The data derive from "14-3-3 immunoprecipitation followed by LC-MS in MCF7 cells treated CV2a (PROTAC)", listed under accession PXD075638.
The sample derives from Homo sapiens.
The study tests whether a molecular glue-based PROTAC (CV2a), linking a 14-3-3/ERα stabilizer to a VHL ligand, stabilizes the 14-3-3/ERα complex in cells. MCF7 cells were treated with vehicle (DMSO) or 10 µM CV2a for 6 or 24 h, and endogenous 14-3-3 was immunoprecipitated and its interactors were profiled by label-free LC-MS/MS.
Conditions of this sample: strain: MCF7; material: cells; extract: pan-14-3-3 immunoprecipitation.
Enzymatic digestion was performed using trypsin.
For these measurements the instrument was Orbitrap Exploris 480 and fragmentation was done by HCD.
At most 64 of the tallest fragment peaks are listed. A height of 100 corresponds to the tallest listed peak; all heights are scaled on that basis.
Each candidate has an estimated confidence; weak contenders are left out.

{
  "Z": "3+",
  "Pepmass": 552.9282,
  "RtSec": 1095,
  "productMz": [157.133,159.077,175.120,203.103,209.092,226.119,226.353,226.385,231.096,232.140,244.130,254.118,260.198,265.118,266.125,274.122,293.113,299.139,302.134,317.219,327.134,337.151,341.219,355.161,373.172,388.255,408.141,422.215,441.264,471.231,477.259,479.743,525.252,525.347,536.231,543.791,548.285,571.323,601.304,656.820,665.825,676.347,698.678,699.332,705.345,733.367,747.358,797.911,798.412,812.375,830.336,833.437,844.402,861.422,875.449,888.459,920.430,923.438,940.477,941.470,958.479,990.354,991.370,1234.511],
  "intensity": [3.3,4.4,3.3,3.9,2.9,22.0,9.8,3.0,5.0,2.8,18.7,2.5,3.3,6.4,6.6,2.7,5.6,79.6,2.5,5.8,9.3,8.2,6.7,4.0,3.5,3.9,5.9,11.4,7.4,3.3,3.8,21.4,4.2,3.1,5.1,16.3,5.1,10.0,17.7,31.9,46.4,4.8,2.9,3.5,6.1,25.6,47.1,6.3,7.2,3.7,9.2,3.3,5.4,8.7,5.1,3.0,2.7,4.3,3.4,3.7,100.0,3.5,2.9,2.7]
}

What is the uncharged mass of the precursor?
From (m/z − 1.00728) × 3 we get 1655.763 Da.

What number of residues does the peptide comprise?
Peptide length = 15 residues.

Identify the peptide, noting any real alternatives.
YYEDKPQGGAC[Carbamidomethyl]AGLK
Confidence: 0.99

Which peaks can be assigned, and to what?
226.119: internal PQ
244.130: internal DK
260.198: y2
265.118: internal YE-CO
293.113: internal YE
299.139: a2
317.219: y3
327.134: b2
355.161: internal EDK-H2O
373.172: internal EDK
388.255: y4
408.141: internal YED
471.231: y10-NH3²⁺
479.743: y10²⁺
543.791: y11²⁺
548.285: y5
601.304: y12²⁺
656.820: y13-H2O²⁺
665.825: y13²⁺
676.347: y7
733.367: y8
747.358: y14²⁺
844.402: y9-NH3
861.422: y9
958.479: y10

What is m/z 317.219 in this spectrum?
Ion: y3. m/z: 317.219. Corresponds to the last 3 residues (GLK), charge 1+.

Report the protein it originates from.
Cytochrome c oxidase assembly factor 5 (COA5, Q86WW8), residues 4 to 18.

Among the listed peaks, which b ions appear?
b2.

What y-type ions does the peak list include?
y2, y3, y4, y5, y7, y8, y9, y10, y11, y12, y13 and y14.